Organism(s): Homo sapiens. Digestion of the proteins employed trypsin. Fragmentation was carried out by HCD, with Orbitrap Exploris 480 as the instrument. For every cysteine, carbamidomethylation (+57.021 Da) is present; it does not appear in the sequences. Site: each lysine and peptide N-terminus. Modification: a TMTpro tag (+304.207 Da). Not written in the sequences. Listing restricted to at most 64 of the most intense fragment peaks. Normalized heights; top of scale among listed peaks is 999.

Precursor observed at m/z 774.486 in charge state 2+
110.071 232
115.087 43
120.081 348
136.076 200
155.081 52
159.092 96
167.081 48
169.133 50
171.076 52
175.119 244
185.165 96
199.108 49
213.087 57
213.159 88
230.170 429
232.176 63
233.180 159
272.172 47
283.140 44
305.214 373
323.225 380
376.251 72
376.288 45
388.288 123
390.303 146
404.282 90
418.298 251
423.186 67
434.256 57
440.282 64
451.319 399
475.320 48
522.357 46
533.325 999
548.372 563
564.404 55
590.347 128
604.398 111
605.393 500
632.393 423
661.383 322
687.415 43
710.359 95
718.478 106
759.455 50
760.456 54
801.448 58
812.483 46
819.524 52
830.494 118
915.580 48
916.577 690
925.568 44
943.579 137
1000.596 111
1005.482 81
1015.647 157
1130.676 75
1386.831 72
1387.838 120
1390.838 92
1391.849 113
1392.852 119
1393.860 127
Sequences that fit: {"IDVPTLGPK": "99%"}
PTMs: only the fixed ones
Molecular formula: C59[13C]14H124N12[15N]4O19
Calculated monoisotopic mass: 1546.9580 Da
Explained intensity: 53%
Backbone bonds with an ion: 8 of 8
Taxon: Homo sapiens
Neutral mass: 1546.957 Da
Marked peaks:
110.071 232 none
115.087 43 none
120.081 348 none
136.076 200 none
155.081 52 GP internal
159.092 96 none
167.081 48 none
169.133 50 none
171.076 52 none
175.119 244 none
185.165 96 none
199.108 49 PT internal
213.087 57 none
213.159 88 none
230.170 429 none
232.176 63 none
233.180 159 none
272.172 47 none
283.140 44 none
305.214 373 intact tag
323.225 380 none
376.251 72 none
376.288 45 none
388.288 123 none
390.303 146 a1
404.282 90 none
418.298 251 b1
423.186 67 none
434.256 57 none
440.282 64 none
451.319 399 y1
475.320 48 none
522.357 46 none
533.325 999 b2
548.372 563 y2
564.404 55 none
590.347 128 none
604.398 111 a3
605.393 500 y3
632.393 423 b3
661.383 322 none
687.415 43 none
710.359 95 none
718.478 106 y4
759.455 50 none
760.456 54 none
801.448 58 none
812.483 46 b5-H2O
819.524 52 y5
830.494 118 b5
915.580 48 a6
916.577 690 y6
925.568 44 b6-H2O
943.579 137 b6
1000.596 111 b7
1005.482 81 none
1015.647 157 y7
1130.676 75 y8
1386.831 72 none
1387.838 120 none
1390.838 92 none
1391.849 113 none
1392.852 119 none
1393.860 127 none